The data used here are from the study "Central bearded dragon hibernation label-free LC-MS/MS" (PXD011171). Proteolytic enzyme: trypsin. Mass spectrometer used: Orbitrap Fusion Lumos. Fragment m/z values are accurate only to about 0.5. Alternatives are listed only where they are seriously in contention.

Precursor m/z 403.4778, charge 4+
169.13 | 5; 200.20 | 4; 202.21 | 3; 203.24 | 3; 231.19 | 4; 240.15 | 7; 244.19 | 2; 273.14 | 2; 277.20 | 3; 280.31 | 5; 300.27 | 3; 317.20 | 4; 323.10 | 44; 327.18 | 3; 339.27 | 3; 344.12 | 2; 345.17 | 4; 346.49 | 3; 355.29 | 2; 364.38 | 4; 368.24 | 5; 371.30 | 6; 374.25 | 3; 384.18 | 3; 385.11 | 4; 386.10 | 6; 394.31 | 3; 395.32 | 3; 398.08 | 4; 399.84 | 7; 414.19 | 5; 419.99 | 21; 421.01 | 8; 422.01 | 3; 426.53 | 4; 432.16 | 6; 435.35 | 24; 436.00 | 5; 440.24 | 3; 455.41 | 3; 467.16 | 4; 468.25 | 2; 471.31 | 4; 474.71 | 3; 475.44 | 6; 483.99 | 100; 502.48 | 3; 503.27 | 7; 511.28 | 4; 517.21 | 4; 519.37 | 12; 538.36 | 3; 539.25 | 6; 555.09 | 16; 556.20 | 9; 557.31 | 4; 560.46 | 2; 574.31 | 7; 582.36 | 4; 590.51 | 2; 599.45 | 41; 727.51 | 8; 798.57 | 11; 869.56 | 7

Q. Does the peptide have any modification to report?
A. Negative.

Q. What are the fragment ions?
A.
| m/z | ion |
|---|---|
| 374.25 | y3 |
| 599.45 | y5 |
| 727.51 | y6 |
| 798.57 | y7 |
| 869.56 | y8 |
| 435.35 | y8^2 |
| 483.99 | y9^2 |
| 323.10 | y9^3 |
| 519.37 | y10^2 |
| 555.09 | y11^2 |
| 231.19 | b2 |
| 345.17 | b3 |
| 432.16 | b4 |
| 503.27 | b5 |
| 574.31 | b6 |
| 200.20 | y2-18 |
| 327.18 | b3-18 |
| 414.19 | b4-18 |
| 317.20 | a3 |

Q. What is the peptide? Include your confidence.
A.
* TENSAAAPAAKPKRAK (very high)

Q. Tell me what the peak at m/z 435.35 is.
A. You are looking at y8^2 at m/z 435.35, which corresponds to the last 8 residues (AAKPKRAK), charge 2+.

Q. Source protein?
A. Histone H1.0 (H1-0, A0A6J0T411), residues 2 to 17.